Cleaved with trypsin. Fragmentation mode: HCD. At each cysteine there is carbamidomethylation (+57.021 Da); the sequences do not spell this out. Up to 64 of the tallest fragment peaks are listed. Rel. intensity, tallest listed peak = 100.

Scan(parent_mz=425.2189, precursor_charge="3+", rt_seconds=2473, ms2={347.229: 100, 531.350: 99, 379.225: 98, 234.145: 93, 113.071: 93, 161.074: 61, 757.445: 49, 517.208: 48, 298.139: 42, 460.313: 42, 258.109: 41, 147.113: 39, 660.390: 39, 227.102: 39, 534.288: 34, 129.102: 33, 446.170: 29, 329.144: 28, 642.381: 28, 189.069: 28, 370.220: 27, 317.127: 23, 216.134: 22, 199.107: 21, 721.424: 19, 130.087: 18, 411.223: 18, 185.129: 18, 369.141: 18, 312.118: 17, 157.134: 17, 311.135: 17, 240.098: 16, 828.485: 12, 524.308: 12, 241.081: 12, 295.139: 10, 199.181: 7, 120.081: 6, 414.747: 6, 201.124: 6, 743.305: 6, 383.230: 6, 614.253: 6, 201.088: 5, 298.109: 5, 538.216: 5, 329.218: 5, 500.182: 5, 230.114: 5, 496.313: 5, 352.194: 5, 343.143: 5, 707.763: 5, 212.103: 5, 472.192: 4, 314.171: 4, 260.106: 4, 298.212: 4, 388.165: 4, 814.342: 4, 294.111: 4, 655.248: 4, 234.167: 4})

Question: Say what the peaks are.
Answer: 147.113 y1, 234.145 y2, 347.229 y3, 460.313 y4, 531.350 y5, 660.390 y6, 757.445 y7, 379.225 y7^2+, 828.485 y8, 414.747 y8^2+, 189.069 b2, 317.127 b3, 446.170 b4, 517.208 b5, 743.305 b7, 814.342 b8, 129.102 y1-H2O, 130.087 y1-NH3, 216.134 y2-H2O, 329.218 y3-H2O, 642.381 y6-H2O, 370.220 y7-H2O^2+, 534.288 y10-H2O^2+, 500.182 b5-NH3, 161.074 a2, 157.134 int(AI-CO), 185.129 int(AI), 199.107 int(PE-CO), 201.088 int(EA), 201.124 int(LS), 227.102 int(PE), 230.114 int(QE-CO), 240.098 int(QE-H2O), 258.109 int(QE), 260.106 int(MQ), 298.139 int(EAP), 298.212 int(AIL), 311.135 int(QEA-H2O), 314.171 int(EAI), 329.144 int(QEA), 411.223 int(PEAI), 524.308 int(PEAIL)

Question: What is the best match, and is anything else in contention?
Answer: GMQEAPEAILSK
ID confidence: 0.99